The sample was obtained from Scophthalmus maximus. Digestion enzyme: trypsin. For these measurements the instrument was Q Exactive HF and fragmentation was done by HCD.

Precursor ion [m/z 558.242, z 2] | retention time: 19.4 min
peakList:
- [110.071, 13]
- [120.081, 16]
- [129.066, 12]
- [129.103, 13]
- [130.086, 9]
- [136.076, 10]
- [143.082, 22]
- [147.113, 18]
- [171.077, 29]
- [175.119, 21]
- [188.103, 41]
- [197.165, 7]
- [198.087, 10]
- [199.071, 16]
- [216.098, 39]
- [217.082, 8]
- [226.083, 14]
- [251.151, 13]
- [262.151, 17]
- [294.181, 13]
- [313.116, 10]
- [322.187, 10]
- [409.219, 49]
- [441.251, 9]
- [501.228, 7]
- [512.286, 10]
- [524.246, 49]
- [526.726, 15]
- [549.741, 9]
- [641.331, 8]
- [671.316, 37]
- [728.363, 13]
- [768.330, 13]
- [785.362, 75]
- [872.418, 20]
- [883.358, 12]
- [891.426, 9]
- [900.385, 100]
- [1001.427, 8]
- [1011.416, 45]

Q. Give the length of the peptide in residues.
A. Number of residues: 9.

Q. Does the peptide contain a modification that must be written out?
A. Modifications to report: none.

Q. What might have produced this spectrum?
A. NTDNFDFSR (99%)

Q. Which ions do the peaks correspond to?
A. 120.081 is imm F | 175.119 is y(1) | 188.103 is a(2) | 198.087 is b(2)-H2O | 199.071 is b(2)-NH3 | 216.098 is b(2) | 217.082 is internal TD | 262.151 is y(2) | 313.116 is b(3)-H2O | 409.219 is y(3) | 524.246 is y(4) | 671.316 is y(5) | 768.330 is y(6)-NH3 | 785.362 is y(6) | 883.358 is y(7)-NH3 | 900.385 is y(7) | 1001.427 is y(8)

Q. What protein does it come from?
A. Carboxypeptidase A1 (LOC118315225, A0A8D3BL24), residues 117 to 125; the same sequence is also encoded elsewhere (other genes: 1).